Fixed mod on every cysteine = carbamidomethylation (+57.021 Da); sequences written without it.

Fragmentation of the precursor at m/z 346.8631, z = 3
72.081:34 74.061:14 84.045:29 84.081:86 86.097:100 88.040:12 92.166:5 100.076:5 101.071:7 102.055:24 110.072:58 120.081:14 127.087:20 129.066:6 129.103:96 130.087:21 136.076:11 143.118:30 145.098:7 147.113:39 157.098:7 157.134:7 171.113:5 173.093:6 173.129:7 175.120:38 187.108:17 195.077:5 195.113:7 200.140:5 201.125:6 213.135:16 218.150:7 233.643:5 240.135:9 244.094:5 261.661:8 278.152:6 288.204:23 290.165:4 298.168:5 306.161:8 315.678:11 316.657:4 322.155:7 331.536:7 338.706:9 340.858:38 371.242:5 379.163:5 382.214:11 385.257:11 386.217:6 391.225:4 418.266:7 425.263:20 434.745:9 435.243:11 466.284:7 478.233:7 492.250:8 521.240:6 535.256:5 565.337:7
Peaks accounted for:
84.05 → Imm-E-18
84.08 → Imm-K-17
86.10 → Imm-L/I
102.06 → a(1)
110.07 → Imm-H
175.12 → y(1)
213.14 → y(3)^2+
240.14 → b(2)-18
288.20 → y(2)
340.86 → precursor-18^3+
382.21 → y(6)-18^2+
391.23 → y(6)^2+
425.26 → y(3)
Best match: EKENIHLR
How sure: 90%
Modified residues: none
Formula: C44H75N15O14
Monoisotopic mass: 1037.5618 Da
Precursor mass error: +5.5 ppm
Share of listed intensity explained: 44%
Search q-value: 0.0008
Source protein: ERC protein 2 (Erc2, Q6PH08)
Protein positions: 350-357
Species: Mus musculus

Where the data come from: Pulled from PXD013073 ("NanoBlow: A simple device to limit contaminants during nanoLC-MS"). organism=Mus musculus. Sample conditions: material: brain tryptic digest; dose: 100 ng peptide injected. Enzyme used for proteolysis: trypsin. Mass spectrometer Q Exactive, fragmentation HCD.